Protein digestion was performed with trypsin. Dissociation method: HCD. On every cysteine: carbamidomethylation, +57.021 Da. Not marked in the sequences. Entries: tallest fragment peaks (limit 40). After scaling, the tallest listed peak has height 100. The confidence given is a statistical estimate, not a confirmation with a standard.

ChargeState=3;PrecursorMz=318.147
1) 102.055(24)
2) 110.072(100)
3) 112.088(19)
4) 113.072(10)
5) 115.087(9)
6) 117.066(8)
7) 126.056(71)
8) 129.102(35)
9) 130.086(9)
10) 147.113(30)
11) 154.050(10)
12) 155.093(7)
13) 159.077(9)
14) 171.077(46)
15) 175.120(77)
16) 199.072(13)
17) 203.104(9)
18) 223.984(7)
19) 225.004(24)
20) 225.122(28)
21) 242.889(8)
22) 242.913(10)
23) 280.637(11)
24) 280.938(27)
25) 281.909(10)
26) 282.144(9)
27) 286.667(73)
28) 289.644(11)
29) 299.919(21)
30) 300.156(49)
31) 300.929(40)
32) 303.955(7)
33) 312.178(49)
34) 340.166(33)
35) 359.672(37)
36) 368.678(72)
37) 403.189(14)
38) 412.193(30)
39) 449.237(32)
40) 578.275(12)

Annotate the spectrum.
imm. H = 110.07; y1+ = 175.12; y6++ = 368.68; y2+ = 312.18; y6-H2O++ = 359.67; y5++ = 340.17; y3+ = 449.24; y7++ = 412.19; y3++ = 225.12; a1+ = 102.06; imm. R-NH3 = 112.09; y7-H2O++ = 403.19; b2-H2O+ = 199.07; y4+ = 578.28; y4++ = 289.64; y4-H2O++ = 280.64; int GT = 159.08

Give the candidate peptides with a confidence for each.
ESGTEHHR
Probability correct: 99%

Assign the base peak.
The annotation at m/z 110.072 is imm. H, which stands for the immonium ion of histidine.